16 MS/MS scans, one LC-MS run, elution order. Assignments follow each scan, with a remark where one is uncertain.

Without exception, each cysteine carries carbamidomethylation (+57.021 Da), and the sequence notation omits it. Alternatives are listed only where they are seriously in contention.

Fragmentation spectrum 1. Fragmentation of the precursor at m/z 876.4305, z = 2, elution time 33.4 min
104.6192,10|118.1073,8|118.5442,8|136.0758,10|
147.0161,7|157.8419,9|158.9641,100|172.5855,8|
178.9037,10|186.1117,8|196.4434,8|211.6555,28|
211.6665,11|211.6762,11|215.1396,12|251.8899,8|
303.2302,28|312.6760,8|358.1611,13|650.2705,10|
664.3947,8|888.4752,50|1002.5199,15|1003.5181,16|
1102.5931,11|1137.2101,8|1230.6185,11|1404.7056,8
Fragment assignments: y8 888.48, y9 +N 1002.52, y11 +EV 1230.62, b3 +ELD 358.16, b5 +YE 650.27, a2 215.14, imm Y 136.08, y9 13C 1003.52
Top candidate: ELDYEVNPTQTEGKK via the M+1 peak 90%

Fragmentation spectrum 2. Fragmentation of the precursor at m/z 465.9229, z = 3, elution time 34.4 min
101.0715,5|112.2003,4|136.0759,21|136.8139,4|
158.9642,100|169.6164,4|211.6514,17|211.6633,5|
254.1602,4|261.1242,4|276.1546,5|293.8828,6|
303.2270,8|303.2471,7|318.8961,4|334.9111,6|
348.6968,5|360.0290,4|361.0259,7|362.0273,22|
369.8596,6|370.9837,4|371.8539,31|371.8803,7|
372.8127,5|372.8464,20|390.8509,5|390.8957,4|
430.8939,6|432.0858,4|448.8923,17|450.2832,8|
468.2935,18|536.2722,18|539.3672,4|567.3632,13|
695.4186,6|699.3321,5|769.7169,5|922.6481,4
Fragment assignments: y2 +EK 276.15, y4 +PY 536.27, y5 +Y 699.33, b2 +RP 254.16, b4 +IT 468.29, b5 +V 567.36, b6 +Q 695.42, b4-H2O 450.28, a5 539.37, imm Q 101.07, imm Y 136.08
Top candidate: RPITVQYPYEK via the M+2 peak 99%

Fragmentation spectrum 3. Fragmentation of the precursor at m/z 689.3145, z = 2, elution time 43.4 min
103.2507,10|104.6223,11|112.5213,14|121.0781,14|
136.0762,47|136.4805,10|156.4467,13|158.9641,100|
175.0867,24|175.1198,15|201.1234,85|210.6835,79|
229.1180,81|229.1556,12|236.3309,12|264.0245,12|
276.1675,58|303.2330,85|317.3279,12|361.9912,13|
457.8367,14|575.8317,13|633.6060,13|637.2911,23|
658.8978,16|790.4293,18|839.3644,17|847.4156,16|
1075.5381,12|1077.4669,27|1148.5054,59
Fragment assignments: y1 +R 175.12, y2 +T 276.17, y7 847.42, y9 +DD 1077.47, y10 +A 1148.51, b2 +VE 229.12, a2 201.12
Top candidate: VEADDDLLDDTR via the M+1 peak 90%

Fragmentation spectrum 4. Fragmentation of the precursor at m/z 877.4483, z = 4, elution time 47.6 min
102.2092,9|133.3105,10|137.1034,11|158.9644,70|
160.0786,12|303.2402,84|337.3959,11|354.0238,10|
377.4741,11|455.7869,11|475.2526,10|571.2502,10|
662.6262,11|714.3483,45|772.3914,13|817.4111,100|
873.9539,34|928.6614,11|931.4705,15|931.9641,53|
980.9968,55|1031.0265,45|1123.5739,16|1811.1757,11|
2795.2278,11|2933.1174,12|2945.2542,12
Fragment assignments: y14²⁺ 817.41, y15²⁺ +I 873.95, y16²⁺ +D 931.47, y17²⁺ +V 981.00, b14²⁺ 772.39, b13-NH3²⁺ 714.35, y16²⁺ 13C 931.96
Top candidate: QLVCHGHITVNGQVVDIPSYQCRPGDIVSVR via the M+3 peak 60%; or anything else 40%

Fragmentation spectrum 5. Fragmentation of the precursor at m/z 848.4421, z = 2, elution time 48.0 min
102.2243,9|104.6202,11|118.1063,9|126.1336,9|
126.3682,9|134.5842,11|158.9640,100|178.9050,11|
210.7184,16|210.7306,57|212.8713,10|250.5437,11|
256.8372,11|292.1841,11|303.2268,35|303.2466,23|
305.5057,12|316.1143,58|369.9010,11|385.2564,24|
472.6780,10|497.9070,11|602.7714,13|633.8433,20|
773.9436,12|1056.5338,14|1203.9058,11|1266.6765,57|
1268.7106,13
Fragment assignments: y3 +PLR 385.26, y9 1056.53, y11 +PL 1266.68, y11²⁺ 633.84, b3 +AED 316.11
Top candidate: AEDLPLNQNDTVPLR via the M+1 peak 80%; or anything else 20%

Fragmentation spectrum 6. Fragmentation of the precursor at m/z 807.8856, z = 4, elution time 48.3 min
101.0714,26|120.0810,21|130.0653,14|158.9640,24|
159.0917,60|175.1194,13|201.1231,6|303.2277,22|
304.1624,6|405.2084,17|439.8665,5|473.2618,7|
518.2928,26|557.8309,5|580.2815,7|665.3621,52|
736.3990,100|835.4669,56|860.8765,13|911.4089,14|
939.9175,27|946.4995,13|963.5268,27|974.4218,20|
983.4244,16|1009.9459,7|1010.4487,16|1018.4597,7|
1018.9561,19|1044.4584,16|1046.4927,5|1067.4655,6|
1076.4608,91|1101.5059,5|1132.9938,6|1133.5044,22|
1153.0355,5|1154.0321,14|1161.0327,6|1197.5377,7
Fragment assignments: y1 +R 175.12, y2 +E 304.16, y3 +T 405.21, y4 +L 518.29, y5 +F 665.36, y6 +A 736.40, y7 +V 835.47, y8 +Q 963.53, b14²⁺ 860.88, b15²⁺ +T 911.41, b16²⁺ +G 939.92, b17²⁺ +S 983.42, b18²⁺ +A 1018.96, b19²⁺ +D 1076.46, b20²⁺ +L 1132.99, b27³⁺ 1018.46, y8-NH3 946.50, y8-H2O²⁺ 473.26, b2-H2O²⁺ 120.08, b17-H2O²⁺ 974.42, b18-H2O²⁺ 1009.95, b19-H2O²⁺ 1067.47, imm Q 101.07, b18-H2O²⁺ 13C 1010.45, b20²⁺ 13C 1133.50
Top candidate: KQELM(ox)TEYQAHETDTGSADLQVAFLTER via the M+1 peak 98%

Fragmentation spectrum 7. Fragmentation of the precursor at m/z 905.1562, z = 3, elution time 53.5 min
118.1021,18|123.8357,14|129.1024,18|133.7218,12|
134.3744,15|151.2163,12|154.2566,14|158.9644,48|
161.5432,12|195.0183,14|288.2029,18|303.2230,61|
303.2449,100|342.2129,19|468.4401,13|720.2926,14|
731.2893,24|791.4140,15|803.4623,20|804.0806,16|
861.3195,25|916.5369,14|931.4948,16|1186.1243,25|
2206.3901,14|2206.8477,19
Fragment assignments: y2 +IR 288.20, y7 803.46, y8 +I 916.54, b3 +KNV 342.21
Top candidate: KNVPSGVAHIQSTFNNTIVTISDIR via the M+2 peak 60%; or anything else 40%

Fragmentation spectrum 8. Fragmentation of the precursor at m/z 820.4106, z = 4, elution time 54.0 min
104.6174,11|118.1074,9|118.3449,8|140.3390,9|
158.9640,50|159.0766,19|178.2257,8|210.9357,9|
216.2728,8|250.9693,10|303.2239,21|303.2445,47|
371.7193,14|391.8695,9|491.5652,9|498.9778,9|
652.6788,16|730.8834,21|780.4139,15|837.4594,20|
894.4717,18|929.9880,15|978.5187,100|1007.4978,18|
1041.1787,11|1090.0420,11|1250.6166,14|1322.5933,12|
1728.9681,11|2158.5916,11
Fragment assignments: y7²⁺ 371.72, y14²⁺ 730.88, y15²⁺ +V 780.41, y17²⁺ +DL 894.47, y18²⁺ +A 929.99, y19²⁺ +P 978.52, y19³⁺ 652.68, y29³⁺ 1007.50, b2 +SA 159.08, b13 1322.59
Top candidate: SAVANAEHNEGLEPADLVVSQAFADGGPSLRR via the M+1 peak 90%

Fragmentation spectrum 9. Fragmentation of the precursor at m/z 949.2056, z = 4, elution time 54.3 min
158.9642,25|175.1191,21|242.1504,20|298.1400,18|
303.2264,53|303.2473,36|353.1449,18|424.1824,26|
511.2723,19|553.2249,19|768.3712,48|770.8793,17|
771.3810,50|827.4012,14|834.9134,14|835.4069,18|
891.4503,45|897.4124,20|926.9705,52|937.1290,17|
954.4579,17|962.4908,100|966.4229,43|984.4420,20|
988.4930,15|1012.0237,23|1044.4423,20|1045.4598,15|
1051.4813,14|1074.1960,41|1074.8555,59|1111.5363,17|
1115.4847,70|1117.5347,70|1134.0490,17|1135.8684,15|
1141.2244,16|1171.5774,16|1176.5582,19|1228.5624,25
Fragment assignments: y1 +R 175.12, y4 +HQA 511.27, y6 +QE 768.37, y7 +E 897.41, y8 +M(ox) 1044.44, y9 +A 1115.48, y10 +L 1228.56, y13²⁺ +AQL 770.88, y14²⁺ +Q 834.91, y15²⁺ +L 891.45, y16²⁺ +A 926.97, y17²⁺ +A 962.49, y18²⁺ +V 1012.02, y20²⁺ +DE 1134.05, y26³⁺ 988.49, y28³⁺ +EQ 1074.20, b9 984.44, b4-H2O 353.14, b5-H2O 424.18, b6-H2O 553.22, b9-H2O 966.42, b11-H2O 1176.56, internal LQ 242.15, internal PAE 298.14, y13²⁺ 13C 771.38
Top candidate: ESGPAEEQRPLDQSDEVAALQAQLLAM(ox)EQEHQAR via the M+3 peak 99%

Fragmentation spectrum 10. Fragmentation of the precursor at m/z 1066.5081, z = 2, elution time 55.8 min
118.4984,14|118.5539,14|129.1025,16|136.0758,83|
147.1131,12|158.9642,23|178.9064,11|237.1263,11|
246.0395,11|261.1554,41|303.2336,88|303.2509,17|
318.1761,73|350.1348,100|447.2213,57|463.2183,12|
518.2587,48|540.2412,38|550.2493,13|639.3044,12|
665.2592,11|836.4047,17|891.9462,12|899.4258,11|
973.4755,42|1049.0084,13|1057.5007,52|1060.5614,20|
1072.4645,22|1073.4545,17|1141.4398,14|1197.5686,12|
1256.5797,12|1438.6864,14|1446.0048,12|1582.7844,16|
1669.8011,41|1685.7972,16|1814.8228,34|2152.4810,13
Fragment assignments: y1 +K 147.11, y2 +N 261.16, y3 +G 318.18, y4 +E 447.22, y5 +A 518.26, y11 1060.56, y12 +D(na) 1197.57, y16 1582.78, y17 +S 1669.80, y18²⁺ +L 891.95, y19²⁺ +Y 973.48, b3 +GEY 350.13, b4 +L 463.22, b5 +S 550.25, b10 1072.46, b12 +AL 1256.58, b17 1685.80, b18 +E 1814.82, y1-H2O 129.10, precursor-H2O²⁺ 1057.50, imm Y 136.08
Top candidate: GEYLSGSQLDALSATVAEGNK with a sodium ion in place of a proton (+21.982 Da) (unlocalised) 90%

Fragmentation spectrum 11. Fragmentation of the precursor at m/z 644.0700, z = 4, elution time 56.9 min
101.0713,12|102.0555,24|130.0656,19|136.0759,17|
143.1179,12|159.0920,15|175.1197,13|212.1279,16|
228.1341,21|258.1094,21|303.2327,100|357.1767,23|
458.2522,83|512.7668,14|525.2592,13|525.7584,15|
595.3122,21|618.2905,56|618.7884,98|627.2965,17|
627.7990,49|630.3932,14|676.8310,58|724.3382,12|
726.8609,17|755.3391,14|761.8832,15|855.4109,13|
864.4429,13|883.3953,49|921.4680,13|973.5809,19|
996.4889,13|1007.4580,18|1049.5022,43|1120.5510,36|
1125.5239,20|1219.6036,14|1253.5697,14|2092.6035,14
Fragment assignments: y1 +R 175.12, y3 +PW 458.25, y4 +H 595.31, y5 +C 755.34, y6 +Q 883.40, y7 +I 996.49, y8 +E 1125.52, y9 +Q 1253.57, y9²⁺ 627.30, y10²⁺ +V 676.83, y12²⁺ +AV 761.88, b9 1049.50, b9²⁺ 525.26, b10 +A 1120.55, b11 +V 1219.60, y9-H2O²⁺ 618.29, y9-NH3²⁺ 618.79, internal VQ 228.13, internal QE 258.11, internal VQE 357.18, imm Q 101.07, imm E 102.06, imm W 159.09, b9²⁺ 13C 525.76, y9²⁺ 13C 627.80
Top candidate: IPHLSWEGEAVVQEIQCHPWR via the M+2 peak 99%

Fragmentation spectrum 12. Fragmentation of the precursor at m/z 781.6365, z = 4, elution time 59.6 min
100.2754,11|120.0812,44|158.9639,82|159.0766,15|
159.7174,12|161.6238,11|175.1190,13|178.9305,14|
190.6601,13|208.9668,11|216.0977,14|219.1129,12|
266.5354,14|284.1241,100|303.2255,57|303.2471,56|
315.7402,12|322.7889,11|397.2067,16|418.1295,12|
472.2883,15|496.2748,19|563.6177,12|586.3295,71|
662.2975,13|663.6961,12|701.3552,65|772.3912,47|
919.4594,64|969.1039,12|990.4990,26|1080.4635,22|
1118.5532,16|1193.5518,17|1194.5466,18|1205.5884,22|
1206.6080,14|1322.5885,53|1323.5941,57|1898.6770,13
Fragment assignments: y1 +R 175.12, y4 +PSL 472.29, y6 +GG 586.33, y7 +D 701.36, y8 +A 772.39, y9 +F 919.46, y10 +A 990.50, y11 +Q 1118.55, y12 +S 1205.59, b2 +SA 159.08, b11 1080.46, b12 +L 1193.55, b13 +E 1322.59, internal SQ 216.10, internal AF 219.11, internal PAD 284.12, internal GLEP 397.21, internal PADLV 496.27, imm F 120.08, b12 13C 1194.55, b13 13C 1323.59
Top candidate: SAVANAEHNEGLEPADLVVSQAFADGGPSLR via the M+2 peak 90%

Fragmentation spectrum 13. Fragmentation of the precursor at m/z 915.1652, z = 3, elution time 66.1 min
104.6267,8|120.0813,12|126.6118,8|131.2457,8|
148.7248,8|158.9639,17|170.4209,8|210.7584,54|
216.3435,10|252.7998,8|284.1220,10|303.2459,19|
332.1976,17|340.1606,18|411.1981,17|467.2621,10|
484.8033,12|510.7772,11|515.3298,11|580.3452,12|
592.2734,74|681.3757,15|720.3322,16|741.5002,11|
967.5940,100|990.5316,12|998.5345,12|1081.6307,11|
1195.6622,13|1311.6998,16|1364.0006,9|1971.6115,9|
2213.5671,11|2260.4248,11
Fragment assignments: y4 515.33, y6 +LL 741.50, y8 +PE 967.59, y9 +N 1081.63, y10 +N 1195.66, b3 +DAP 284.12, internal PPGSK 467.26
Top candidate: DAPPGSKPQTVQLLDNNPELLNLLR via the M+1 peak 90%

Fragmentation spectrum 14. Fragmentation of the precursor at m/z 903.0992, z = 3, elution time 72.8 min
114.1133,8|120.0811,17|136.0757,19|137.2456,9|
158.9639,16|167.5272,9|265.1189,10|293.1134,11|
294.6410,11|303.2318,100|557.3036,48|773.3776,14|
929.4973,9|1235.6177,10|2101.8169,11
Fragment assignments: y5 557.30, y7 +DT 773.38, b2 +EY 293.11, a2 265.12, imm F 120.08, imm Y 136.08
Top candidate: EYLLGQFASWNYFQSVDTPANQK via the M+1 peak 60%; or anything else 40%

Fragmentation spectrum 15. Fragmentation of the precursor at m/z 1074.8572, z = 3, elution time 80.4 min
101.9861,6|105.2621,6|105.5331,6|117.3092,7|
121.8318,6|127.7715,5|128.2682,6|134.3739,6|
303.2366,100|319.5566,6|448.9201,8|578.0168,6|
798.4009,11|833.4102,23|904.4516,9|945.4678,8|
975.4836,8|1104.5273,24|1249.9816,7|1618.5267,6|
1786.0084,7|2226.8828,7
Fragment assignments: y7 833.41, y8 +A 904.45, y9 +A 975.48, y10 +E 1104.53, b8 798.40, b9 +F 945.47
Top candidate: QVGEAEAIFGTVTTQEVADAVEAATNQSLDR via the M+2 peak 55%; or anything else 45%

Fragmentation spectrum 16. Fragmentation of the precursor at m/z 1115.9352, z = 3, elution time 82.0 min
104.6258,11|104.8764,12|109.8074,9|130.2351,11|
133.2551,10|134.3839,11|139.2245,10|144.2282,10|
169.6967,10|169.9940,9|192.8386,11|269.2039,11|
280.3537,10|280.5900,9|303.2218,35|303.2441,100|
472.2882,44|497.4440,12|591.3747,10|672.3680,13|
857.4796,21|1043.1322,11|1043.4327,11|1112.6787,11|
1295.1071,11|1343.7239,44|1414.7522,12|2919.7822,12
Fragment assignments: y4 472.29, y8 857.48, y12 1343.72, y12²⁺ 672.37, y13 +A 1414.75
Top candidate: YILAPAGLQVGM(ox)TVIAGEEAPFEIGNTLPLSR via the M+2 peak 60%; or anything else 40%

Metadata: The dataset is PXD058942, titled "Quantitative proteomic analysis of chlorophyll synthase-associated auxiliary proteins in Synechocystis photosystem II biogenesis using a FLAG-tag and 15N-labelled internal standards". Biological source: Synechocystis sp. PCC 6803. Sample details: strain: FLAG-ChlG/ΔchlG/ΔhliC; genotype: FLAG-tagged ChlG, chlG deletion, hliC knockout; material: thylakoid membranes; treatment: high light (300 µmol photons m-2 s-1); time: 2 h high light; medium: BG11; extract: anti-FLAG pulldown of FLAG-ChlG complexes. Digest: trypsin. Measured on Q Exactive HF.